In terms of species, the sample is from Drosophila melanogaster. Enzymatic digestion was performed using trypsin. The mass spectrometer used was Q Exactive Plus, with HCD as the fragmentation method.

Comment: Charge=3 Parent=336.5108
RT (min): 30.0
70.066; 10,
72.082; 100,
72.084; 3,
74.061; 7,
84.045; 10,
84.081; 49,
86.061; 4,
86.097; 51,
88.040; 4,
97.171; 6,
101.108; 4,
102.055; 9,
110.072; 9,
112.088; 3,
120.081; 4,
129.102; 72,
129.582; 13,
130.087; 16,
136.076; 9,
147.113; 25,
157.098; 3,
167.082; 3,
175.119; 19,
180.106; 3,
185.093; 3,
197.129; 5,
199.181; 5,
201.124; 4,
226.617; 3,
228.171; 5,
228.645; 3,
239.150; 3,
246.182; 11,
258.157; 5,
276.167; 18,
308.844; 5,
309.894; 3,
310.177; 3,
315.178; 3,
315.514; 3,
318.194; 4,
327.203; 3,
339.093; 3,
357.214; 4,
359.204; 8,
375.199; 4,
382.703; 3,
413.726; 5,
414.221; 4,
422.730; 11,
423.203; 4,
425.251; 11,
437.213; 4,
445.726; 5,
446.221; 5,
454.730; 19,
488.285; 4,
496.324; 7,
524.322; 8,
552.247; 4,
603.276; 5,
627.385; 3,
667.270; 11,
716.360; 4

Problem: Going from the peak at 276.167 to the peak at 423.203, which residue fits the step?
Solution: Gap of 147.036 observed, consistent with residue mass 147.035 for methionine (M) with oxidation.

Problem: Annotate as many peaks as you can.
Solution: y1 at 175.12, y2 at 276.17, y3 at 423.20, y4 at 552.25, y5 at 667.27, y7²⁺ at 454.73, b2 at 228.17, b4²⁺ at 228.65, y2-H2O at 258.16, y2-H2O²⁺ at 129.58, y3-CH4SO at 359.20, y5-CH4SO at 603.28, y6-CH4SO at 716.36, y7-CH4SO²⁺ at 422.73, y7-H2O²⁺ at 445.73, y7-NH3²⁺ at 446.22, parent-CH4SO³⁺ at 315.18, internal KLD at 357.21, imm. V at 72.08, imm. T at 74.06, imm. E-H2O at 84.05, imm. K-NH3 at 84.08, imm. L/I at 86.10, imm. D at 88.04, imm. K at 101.11, imm. E at 102.06, imm. R-NH3 at 112.09, parent-CH4SO³⁺ isotope at 315.51

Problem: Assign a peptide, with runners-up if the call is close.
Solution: VKLDEM[Oxidation]TR, 0.99

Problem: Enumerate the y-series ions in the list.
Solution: y1, y2, y3, y4, y5 and y7.

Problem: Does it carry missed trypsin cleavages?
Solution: The missed-cleavage count is 1, with no cut after K2.